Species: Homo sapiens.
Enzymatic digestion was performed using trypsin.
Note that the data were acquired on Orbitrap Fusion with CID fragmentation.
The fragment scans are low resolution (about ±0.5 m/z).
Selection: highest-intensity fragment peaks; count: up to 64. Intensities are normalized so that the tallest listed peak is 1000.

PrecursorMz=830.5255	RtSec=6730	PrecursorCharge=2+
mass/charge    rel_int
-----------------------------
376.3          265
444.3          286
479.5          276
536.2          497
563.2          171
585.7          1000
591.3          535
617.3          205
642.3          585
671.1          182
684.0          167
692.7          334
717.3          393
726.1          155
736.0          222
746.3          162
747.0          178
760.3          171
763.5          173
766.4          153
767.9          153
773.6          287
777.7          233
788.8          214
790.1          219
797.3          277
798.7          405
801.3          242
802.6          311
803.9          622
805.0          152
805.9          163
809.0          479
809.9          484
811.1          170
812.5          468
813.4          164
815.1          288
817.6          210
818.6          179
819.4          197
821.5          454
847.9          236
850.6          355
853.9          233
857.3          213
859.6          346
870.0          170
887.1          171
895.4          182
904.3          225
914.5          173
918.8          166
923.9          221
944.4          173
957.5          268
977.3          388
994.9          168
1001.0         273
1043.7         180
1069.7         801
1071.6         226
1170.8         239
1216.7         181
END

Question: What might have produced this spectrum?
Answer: (+229.16)-TLFPLIEAK(+42.01)K(+229.16) (very high)

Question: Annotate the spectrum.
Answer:
1069.7 y7
591.3 b3
821.5 precursor-H2O++
859.6 y5
444.3 b2
376.3 y1
801.3 b5
617.3 y3
1216.7 y8
1043.7 b7
914.5 b6
746.3 y4

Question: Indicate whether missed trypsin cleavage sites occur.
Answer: Zero missed sites.

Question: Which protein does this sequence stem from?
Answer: X-ray repair cross-complementing protein 5 (XRCC5, P13010), residues 535 to 544.

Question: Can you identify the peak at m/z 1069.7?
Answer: The peak at m/z 1069.7 is the ion y7, which here means the last 7 residues (PLIEAKK), charge 1+.